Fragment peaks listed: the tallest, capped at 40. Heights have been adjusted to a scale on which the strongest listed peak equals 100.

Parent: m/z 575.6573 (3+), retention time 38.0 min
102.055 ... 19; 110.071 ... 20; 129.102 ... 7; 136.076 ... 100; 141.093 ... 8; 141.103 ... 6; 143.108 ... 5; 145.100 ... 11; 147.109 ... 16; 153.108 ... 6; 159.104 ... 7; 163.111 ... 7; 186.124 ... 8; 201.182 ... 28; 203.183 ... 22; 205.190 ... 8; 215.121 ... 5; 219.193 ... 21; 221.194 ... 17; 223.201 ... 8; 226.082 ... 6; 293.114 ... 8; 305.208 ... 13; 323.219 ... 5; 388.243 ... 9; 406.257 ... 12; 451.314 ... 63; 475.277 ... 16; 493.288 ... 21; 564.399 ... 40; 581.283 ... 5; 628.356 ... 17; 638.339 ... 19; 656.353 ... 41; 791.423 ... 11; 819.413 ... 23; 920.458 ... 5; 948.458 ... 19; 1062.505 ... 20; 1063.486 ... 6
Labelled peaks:
136.08 imm. Y
451.31 y1
656.35 b3
564.40 y2
819.41 b4
493.29 b2
1062.51 b6
102.06 imm. E
948.46 b5
638.34 b3-H2O
628.36 a3
475.28 b2-H2O
305.21 tag ion
406.26 b1
791.42 a4
293.11 internal-YE
920.46 a5
Leading candidate: [iTRAQ8plex]-TSYYENVIK[iTRAQ8plex]
Probability correct: 99%
PTMs: an iTRAQ 8-plex tag on the N-terminus and an iTRAQ 8-plex tag on K9 | Calculated monoisotopic mass: 1723.9606 Da | Error: -6.1 ppm | Share of listed intensity explained: 65% | Bonds covered: 8 of 8 | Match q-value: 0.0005 | Source protein: Tyrosine--tRNA ligase (YARS1, A0A452EL91) | Location: 94-102 | Protein's organism: Capra hircus | Neutral mass: 1723.950 Da

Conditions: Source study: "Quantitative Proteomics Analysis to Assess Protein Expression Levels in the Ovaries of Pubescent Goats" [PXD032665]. Sampled organism(s): Capra hircus. The digest was prepared with trypsin. The experiment used Q Exactive HF as its mass spectrometer.